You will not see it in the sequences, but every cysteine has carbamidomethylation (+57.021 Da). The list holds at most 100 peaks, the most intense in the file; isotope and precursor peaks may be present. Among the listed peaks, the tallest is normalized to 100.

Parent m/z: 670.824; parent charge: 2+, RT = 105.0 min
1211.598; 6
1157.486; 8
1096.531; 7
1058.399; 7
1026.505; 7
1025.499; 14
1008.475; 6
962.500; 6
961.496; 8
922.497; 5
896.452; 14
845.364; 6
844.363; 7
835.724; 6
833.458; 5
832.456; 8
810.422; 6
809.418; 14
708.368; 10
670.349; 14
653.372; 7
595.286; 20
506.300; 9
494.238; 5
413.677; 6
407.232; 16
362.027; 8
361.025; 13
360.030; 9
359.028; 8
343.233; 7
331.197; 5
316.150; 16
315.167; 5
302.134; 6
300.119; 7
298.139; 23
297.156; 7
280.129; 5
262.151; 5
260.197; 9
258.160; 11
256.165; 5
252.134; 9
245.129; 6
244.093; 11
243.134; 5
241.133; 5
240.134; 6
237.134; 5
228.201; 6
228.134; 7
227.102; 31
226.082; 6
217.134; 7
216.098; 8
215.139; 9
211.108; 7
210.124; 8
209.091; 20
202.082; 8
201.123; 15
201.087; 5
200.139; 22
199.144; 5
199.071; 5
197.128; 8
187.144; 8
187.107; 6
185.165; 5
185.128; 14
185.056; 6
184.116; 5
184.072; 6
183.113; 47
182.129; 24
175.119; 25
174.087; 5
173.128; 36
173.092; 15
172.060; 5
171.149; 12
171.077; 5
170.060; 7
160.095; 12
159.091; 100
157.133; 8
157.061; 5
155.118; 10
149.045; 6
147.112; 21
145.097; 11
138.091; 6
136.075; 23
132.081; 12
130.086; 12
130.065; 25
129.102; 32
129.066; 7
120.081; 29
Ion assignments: F immonium (120.08), y1-H2O (129.10), y1-NH3 (130.09), y1 (147.11), b2-H2O (227.10), y2 (260.20), b3-H2O (298.14), b3 (316.15), y3-CH4SO (343.23), y3 (407.23), y4 (506.30), y5 (653.37), y7-CH4SO (832.46), y7-CH4SO isotope (833.46), y7 (896.45), y8-CH4SO (961.50), y8-CH4SO isotope (962.50), y8-NH3 (1008.48), y8 (1025.50), y8 isotope (1026.51), y9 (1096.53)
Possible sequences:
- (ac)-TTAENEFVM(ox)LK: 85%
Calculated monoisotopic mass: 1339.6330 Da
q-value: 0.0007
Taxon: Homo sapiens
Measured neutral mass: 1339.633 Da

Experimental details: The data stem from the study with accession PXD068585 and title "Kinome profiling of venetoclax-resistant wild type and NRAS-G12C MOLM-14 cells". The material is from Homo sapiens. Conditions of this sample: strain: MOLM-14; material: cells; genotype: NRAS G12C; extract: multiplexed kinase inhibitor bead enrichment. The proteins were cleaved with trypsin. Acquisition: HCD on Q Exactive HF.